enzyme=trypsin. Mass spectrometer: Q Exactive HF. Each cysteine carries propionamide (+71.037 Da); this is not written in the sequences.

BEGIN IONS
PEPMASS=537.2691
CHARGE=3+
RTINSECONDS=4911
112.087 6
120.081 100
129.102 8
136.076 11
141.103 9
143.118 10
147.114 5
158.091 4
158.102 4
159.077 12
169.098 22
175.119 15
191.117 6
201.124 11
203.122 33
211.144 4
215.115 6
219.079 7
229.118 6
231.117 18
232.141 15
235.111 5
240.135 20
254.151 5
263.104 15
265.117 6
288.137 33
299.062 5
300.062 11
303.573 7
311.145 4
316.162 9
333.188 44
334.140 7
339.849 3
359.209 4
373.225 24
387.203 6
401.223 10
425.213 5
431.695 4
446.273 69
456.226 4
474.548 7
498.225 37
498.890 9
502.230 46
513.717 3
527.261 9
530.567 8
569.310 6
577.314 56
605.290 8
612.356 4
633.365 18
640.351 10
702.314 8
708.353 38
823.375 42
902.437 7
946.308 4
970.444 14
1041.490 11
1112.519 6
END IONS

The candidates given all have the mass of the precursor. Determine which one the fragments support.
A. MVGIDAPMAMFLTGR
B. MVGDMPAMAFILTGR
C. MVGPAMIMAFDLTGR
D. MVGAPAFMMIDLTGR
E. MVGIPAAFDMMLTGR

Choice E, MVGIPAAFDMMLTGR. For the b and y ions, the match counts are 8 for A, 6 for B, 8 for C, 8 for D and 17 for E.

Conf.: 0.99
Ion assignments: 120.08 (F immonium), 446.27 (y4), 577.31 (y5), 502.23 (int PAAFD), 333.19 (y3), 823.38 (y7), 708.35 (y6), 288.14 (b3), 203.12 (a2), 373.23 (a4), 169.10 (int PA), 240.14 (int PAA), 231.12 (b2), 232.14 (y2), 175.12 (y1), 263.10 (int FD), 970.44 (y8), 159.08 (int TG), 1041.49 (y9), 640.35 (b7), 401.22 (b4), 141.10 (int PA-CO), 316.16 (y3-NH3), 605.29 (y11++), 902.44 (b9), 334.14 (int AFD), 112.09 (R-NH3 immonium), 1112.52 (y10), 569.31 (b6), 387.20 (int PAAF), 215.12 (y2-NH3), 158.09 (y1-NH3), 612.36 (a7), 211.14 (int IP)